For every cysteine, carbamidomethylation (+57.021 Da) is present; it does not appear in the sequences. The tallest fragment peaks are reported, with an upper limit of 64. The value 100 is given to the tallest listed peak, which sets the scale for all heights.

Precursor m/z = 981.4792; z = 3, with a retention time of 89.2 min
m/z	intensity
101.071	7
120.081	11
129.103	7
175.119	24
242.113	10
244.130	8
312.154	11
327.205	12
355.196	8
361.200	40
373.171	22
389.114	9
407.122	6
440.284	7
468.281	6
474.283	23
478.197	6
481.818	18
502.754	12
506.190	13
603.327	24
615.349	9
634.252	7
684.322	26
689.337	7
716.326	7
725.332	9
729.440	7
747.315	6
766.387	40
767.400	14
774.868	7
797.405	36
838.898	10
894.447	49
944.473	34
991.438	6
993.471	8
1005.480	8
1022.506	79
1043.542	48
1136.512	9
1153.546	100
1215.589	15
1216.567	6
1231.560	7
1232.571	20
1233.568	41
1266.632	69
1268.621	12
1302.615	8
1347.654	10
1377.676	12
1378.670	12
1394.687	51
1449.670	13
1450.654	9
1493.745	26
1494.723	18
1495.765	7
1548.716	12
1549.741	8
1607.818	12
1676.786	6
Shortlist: {"DKEPDVLFVGDSM(ox)VQLMQQYEIWR": "secure, 99%"}
Chemical formula: C131H200N32O41S2
Intensity explained: 75%
Residues whose order the peaks leave open: D1-K2, P4-V6, G10-D11
Peak annotations: 101.071 (imm(Q)), 120.081 (imm(F)), 175.119 (y1), 244.130 (b2), 312.154 (int PDV), 355.196 (int KEP), 361.200 (y2), 373.171 (b3), 407.122 (int GDSM(ox)), 474.283 (y3), 502.754 (y7-H2O 2+), 603.327 (y4), 684.322 (b6), 689.337 (y10-NH3 2+), 716.326 (b13-H2O 2+), 725.332 (b13 2+), 766.387 (y5), 774.868 (b14 2+), 797.405 (b7), 838.898 (b15 2+), 894.447 (y6), 944.473 (b8), 1005.480 (y7-NH3), 1022.506 (y7), 1043.542 (b9), 1136.512 (y8-NH3), 1153.546 (y8), 1215.589 (b11), 1266.632 (y9), 1302.615 (b12), 1377.676 (y10-NH3), 1378.670 (y10-NH3 isotope), 1394.687 (y10), 1449.670 (b13), 1493.745 (y11), 1548.716 (b14), 1676.786 (b15)

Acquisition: Species of origin: Homo sapiens. Peptides were produced with trypsin as the protease. For these spectra the fragmentation method was HCD.